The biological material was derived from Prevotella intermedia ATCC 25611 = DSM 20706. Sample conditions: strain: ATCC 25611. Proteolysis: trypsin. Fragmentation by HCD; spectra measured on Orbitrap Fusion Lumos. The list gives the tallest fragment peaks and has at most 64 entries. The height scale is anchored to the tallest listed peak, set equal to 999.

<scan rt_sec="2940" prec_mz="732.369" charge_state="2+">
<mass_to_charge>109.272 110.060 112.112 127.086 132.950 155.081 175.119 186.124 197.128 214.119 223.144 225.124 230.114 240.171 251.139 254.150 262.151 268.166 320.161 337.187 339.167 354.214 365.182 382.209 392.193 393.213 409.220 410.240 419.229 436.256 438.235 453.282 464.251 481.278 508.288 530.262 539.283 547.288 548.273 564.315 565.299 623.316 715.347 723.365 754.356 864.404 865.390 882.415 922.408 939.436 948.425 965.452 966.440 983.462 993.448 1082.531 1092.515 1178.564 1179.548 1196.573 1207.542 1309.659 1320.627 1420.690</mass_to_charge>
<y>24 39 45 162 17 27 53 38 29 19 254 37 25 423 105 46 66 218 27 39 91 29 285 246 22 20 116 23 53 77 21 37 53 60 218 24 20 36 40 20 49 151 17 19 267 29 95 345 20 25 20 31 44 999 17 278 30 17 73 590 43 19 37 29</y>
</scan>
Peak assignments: a1 127.086; b1 155.081; y1 175.119; internal NV-CO 186.124; internal NV 214.119; internal TQ 230.114; a2 240.171; b2-NH3 251.139; y2 262.151; b2 268.166; a3 354.214; b3-NH3 365.182; b3 382.209; y3-NH3 392.193; y3 409.220; a4 453.282; b4-NH3 464.251; b4 481.278; y4 508.288; b5-H2O 564.315; b5-NH3 565.299; y5 623.316; parent-H2O²⁺ 723.365; y6 754.356; y7-H2O 864.404; y7-NH3 865.390; y7 882.415; y8-H2O 965.452; y8-NH3 966.440; y8 983.462; y9 1082.531; y10-H2O 1178.564; y10-NH3 1179.548; y10 1196.573; y11 1309.659
Candidates, best first:
1. [Delta:H(2)C(2)]-QLNVTQMDVFSR, probability 0.80
2. something else, probability 0.20